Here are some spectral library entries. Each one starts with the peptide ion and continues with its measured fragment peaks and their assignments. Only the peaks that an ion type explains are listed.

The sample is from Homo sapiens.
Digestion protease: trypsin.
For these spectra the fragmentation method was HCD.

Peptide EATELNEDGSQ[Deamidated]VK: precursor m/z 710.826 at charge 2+
129.102 = 4 [y1-H2O+]; 130.086 = 5 [y1-NH3+]; 147.113 = 11 [y1+]; 173.092 = 18 [a2+]
183.077 = 16 [b2-H2O+]; 201.087 = 16 [b2+]; 203.103 = 9 [internal-TE-CO]; 213.087 = 13 [internal-TE-H2O]
216.098 = 2 [internal-NE-CO]; 231.098 = 34 [internal-TE]; 244.093 = 2 [internal-NE]; 246.182 = 12 [y2+]
284.124 = 29 [b3-H2O+]; 302.133 = 9 [b3+]; 344.181 = 6 [internal-TEL]; 357.215 = 2 [y3-H2O+]
375.225 = 2 [y3+]; 403.181 = 2 [a4+]; 413.167 = 27 [b4-H2O+]; 431.178 = 8 [b4+]
495.739 = 2 [y9++]; 519.279 = 28 [y5+]; 526.248 = 8 [b5-H2O+]; 601.780 = 2 [y11-H2O++]
610.787 = 2 [y11++]; 634.305 = 27 [y6+]; 701.815 = 2 [prec-H2O++]; 745.339 = 9 [y7-H2O+]
763.347 = 30 [y7+]; 859.384 = 6 [y8-H2O+]; 860.366 = 10 [y8-NH3+]; 877.389 = 100 [y8+]
973.450 = 6 [y9-NH3+]; 990.475 = 74 [y9+]; 1101.502 = 6 [y10-H2O+]; 1119.517 = 24 [y10+]
1220.566 = 22 [y11+]
Probability: 99%

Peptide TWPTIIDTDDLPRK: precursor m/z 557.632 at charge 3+
129.102 = 100 [y1-H2O+]; 130.086 = 34 [y1-NH3+]; 147.113 = 67 [y1+]; 159.091 = 28 [imm(W)]
260.138 = 90 [a2+]; 288.132 = 45 [b2+]; 400.265 = 12 [y3+]; 461.920 = 13 [y12+++]
536.780 = 11 [y9++]; 593.320 = 8 [y10++]; 643.849 = 12 [y11++]; 692.380 = 45 [y12++]
844.446 = 27 [y7+]; 959.466 = 30 [y8+]; 1054.547 = 8 [y9-H2O+]; 1072.542 = 25 [y9+]
Probability: 99%